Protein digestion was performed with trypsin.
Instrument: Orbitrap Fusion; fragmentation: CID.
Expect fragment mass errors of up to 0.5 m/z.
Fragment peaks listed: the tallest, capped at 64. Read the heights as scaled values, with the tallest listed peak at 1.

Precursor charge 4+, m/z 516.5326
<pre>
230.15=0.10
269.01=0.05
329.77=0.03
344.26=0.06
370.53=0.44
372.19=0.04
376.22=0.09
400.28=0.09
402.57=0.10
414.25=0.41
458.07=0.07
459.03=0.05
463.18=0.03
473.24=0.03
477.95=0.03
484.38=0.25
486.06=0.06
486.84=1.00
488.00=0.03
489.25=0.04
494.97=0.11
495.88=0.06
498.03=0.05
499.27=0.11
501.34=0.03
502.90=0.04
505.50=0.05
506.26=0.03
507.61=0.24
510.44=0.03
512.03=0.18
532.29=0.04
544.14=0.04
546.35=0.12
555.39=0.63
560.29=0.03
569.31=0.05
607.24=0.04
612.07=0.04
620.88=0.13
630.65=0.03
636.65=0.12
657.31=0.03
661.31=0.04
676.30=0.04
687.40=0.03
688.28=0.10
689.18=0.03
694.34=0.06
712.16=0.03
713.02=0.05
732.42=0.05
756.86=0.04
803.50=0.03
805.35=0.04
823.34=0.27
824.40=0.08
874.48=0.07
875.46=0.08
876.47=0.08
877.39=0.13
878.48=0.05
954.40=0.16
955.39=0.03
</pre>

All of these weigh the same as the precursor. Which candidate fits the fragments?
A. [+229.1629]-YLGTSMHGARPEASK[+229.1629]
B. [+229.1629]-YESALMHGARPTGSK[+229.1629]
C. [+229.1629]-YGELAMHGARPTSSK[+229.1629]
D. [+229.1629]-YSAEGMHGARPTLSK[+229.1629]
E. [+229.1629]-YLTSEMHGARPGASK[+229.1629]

E

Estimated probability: 0.99
Explained peaks: 486.84: y8 2+, 555.39: y9 2+, 370.53: y9 3+, 414.25: y10 3+, 823.34: b5, 512.03: prec-H2O 4+, 954.40: b6, 620.88: y10 2+, 546.35: b7 2+ or y9-H2O 2+, 688.28: y5 or b10 2+, 376.22: y1, 824.40: b5 iso1, 694.34: b4, 607.24: b3, 805.35: b5-H2O, 463.18: y2, 955.39: b6 iso1